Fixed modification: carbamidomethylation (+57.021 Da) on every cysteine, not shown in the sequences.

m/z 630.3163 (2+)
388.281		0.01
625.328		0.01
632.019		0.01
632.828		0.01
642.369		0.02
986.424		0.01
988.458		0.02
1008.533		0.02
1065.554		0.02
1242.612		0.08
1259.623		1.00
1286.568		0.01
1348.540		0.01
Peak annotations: 988.458 b9; 1259.623 precursor
Proposed peptide: PPRDGFFGNPR
How sure: 0.50
Observed mass: 1258.618 Da

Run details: The sample is from Homo sapiens. Digestion enzyme: trypsin. Instrument | maXis.